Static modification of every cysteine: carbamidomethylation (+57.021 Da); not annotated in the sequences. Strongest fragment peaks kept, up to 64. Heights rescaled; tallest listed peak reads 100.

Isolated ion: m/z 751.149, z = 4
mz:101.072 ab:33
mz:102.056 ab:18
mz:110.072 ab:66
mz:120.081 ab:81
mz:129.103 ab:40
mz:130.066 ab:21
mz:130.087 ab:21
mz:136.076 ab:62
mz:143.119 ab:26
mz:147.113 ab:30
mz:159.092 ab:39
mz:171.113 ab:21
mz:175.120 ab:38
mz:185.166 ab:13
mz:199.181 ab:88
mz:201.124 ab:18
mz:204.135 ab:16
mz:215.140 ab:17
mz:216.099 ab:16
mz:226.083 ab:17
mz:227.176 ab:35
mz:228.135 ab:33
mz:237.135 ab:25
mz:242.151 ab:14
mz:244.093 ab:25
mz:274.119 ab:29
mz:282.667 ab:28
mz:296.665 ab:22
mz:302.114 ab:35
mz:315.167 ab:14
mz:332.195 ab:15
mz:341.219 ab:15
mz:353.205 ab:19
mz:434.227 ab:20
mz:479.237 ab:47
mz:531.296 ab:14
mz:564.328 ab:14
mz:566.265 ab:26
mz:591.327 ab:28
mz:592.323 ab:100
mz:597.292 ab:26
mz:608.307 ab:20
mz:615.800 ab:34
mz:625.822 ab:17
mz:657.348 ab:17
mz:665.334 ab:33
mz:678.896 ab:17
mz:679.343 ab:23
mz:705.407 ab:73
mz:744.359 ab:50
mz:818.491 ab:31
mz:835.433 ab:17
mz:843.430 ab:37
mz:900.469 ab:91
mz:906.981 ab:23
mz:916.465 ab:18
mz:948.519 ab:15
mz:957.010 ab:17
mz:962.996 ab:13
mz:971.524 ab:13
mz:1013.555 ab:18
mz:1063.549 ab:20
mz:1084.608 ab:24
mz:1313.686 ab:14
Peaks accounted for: immonium Q (101.072) | immonium E (102.056) | immonium H (110.072) | immonium F (120.081) | y1-H2O (129.103) | y1-NH3 (130.087) | y1 (147.113) | y2 (204.135) | int GVA (228.135) | b2 (237.135) | b5++ (296.665) | y3-NH3 (315.167) | y3 (332.195) | int NIL (341.219) | b6++ (353.205) | b4 (479.237) | b9++ (531.296) | a5 (564.328) | b5 (592.323) | y5 (608.307) | y12++ (657.348) | y6 (679.343) | b6 (705.407) | b7 (818.491) | y8 (835.433) | y17++ (906.981) | y9 (948.519) | y10 (1063.549) | y12 (1313.686)
Putative peptide: HVQNILINEQSAELVHIDLGVAFEQGK
Conf.: firm, 99%
Lower-ranked matches: -
Modifications: none; Share of listed intensity explained: 46%; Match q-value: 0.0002; Organism: Homo sapiens; Residues whose order the peaks leave open: H1-V2, Q3-N4, N8-E9, S11-V15, H16-I17, G20-V21, F23-E24

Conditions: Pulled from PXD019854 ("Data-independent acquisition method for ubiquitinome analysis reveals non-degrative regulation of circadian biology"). The sample was obtained from Homo sapiens. The peptides result from digestion with trypsin. Precursors were fragmented using HCD; instrument: Q Exactive.